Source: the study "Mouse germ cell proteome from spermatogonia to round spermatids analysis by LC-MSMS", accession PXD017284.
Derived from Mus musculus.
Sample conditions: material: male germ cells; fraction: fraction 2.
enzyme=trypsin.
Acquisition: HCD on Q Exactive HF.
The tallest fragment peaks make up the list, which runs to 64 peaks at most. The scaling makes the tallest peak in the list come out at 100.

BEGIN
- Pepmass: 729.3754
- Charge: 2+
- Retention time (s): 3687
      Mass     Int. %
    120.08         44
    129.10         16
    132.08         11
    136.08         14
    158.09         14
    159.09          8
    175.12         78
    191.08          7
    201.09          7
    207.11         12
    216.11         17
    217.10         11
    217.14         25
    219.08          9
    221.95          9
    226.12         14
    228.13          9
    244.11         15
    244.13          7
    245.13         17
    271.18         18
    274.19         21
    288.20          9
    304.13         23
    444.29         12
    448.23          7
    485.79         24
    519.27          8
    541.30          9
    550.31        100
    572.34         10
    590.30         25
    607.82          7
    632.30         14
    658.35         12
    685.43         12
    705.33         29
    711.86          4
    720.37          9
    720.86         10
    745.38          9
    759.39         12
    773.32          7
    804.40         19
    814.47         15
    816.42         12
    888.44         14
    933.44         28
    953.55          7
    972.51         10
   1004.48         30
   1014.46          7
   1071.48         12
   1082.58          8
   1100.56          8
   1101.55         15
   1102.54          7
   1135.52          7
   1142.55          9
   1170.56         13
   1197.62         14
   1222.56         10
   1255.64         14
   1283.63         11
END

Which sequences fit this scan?
GWDERELQGVLR
Confidence: near certain

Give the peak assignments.
m/z 175.12: y1
m/z 288.20: y2
m/z 444.29: y4
m/z 572.34: y5
m/z 685.43: y6
m/z 814.47: y7
m/z 485.79: y8 2+
m/z 550.31: y9 2+
m/z 607.82: y10 2+
m/z 244.11: b2
m/z 773.32: b6
m/z 1014.46: b8
m/z 1071.48: b9
m/z 1170.56: b10
m/z 1283.63: b11
m/z 158.09: y1-NH3
m/z 271.18: y2-NH3
m/z 953.55: y8-NH3
m/z 1082.58: y9-NH3
m/z 541.30: y9-H2O 2+
m/z 1197.62: y10-NH3
m/z 216.11: a2
m/z 1142.55: a10
m/z 1255.64: a11
m/z 720.37: prec-H2O 2+
m/z 720.86: prec-NH3 2+
m/z 159.09: imm W

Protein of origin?
Dipeptidase 3 (Dpep3, Q9DA79), residues 384 to 395.